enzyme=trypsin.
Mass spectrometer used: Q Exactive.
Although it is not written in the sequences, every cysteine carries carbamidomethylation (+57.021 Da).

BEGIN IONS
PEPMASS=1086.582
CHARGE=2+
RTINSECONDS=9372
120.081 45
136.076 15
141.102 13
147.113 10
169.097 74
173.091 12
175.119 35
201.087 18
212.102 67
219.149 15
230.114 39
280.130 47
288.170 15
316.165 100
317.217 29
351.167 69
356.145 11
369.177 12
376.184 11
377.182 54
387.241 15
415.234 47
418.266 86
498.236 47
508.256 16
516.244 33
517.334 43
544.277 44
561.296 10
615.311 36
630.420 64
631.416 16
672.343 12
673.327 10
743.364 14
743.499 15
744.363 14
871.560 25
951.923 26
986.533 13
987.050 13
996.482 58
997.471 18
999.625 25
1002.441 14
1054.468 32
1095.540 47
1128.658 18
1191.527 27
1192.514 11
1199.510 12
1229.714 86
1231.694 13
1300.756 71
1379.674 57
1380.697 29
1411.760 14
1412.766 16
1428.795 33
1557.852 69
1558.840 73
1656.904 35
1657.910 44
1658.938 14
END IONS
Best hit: EAPAFVEQATEQQILVTGIK
Reliability: 0.99
Lower-ranked matches: n/a
Modified residues: none
Calculated mass: 2171.1474 Da
Bonds covered: 16 of 19
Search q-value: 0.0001
Neutral mass: 2171.149 Da
Stretches of unproven order: E1-A2, P3-A4, G18-I19
Interpreted peaks:
  120.08 imm. F
  141.10 internal AP-CO
  147.11 y1
  169.10 internal AP
  173.09 a2
  201.09 b2
  280.13 b3-H2O
  316.17 internal PAF
  317.22 y3
  351.17 b4-H2O
  369.18 b4
  376.18 internal FVE
  415.23 internal PAFV
  418.27 y4
  498.24 b5-H2O
  516.24 b5
  517.33 y5
  544.28 internal PAFVE
  615.31 b6
  630.42 y6
  743.50 y7
  744.36 b7
  871.56 y8
  986.53 y18 2+
  999.63 y9
  1128.66 y10
  1229.71 y11
  1300.76 y12
  1411.76 y13-NH3
  1412.77 y13-NH3 isotope
  1428.80 y13
  1557.85 y14
  1656.90 y15
  1657.91 y15 isotope